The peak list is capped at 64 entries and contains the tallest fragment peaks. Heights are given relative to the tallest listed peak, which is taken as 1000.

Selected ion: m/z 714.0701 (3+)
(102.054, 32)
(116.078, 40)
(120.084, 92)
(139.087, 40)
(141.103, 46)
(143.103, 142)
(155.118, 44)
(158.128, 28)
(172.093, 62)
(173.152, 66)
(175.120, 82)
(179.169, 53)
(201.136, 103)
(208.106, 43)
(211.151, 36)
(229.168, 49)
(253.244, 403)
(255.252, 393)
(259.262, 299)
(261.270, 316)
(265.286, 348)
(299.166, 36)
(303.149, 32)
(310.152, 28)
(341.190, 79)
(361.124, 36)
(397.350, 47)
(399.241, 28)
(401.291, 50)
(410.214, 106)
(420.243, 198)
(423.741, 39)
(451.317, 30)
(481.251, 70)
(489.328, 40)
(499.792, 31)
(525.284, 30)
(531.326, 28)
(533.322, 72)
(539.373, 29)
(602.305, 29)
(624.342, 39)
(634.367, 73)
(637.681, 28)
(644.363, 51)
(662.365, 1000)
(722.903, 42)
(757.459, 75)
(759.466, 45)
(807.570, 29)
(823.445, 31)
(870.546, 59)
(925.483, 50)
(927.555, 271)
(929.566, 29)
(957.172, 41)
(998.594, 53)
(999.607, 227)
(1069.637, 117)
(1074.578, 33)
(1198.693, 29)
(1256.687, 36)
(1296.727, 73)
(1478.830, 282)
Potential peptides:
  (+304.21)-DLEPPSQAAGINLEIIR (99%)
Calculated mass: 2139.1860 Da
Mass error: +1.1 ppm
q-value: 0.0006
Precursor neutral mass: 2139.188 Da
Stretches of unproven order: P4-Q7, N12-E14
Assigned peaks: 175.120 y1 | 401.291 y3 | 757.459 y6 | 870.546 y7 | 927.555 y8 | 998.594 y9 | 1069.637 y10 | 1478.830 y14 | 420.243 b1 | 533.322 b2 | 662.365 b3 | 644.363 b3-H2O | 925.483 b6-H2O | 634.367 a3 | 102.054 imm. E

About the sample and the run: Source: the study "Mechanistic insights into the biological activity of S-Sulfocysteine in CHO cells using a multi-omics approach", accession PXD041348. Biological source: Cricetulus griseus. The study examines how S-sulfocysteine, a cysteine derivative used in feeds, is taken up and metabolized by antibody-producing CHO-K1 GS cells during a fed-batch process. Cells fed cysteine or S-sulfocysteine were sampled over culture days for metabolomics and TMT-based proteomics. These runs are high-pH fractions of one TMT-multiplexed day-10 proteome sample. Enzyme used for proteolysis: trypsin. Acquisition instrument: timsTOF Pro.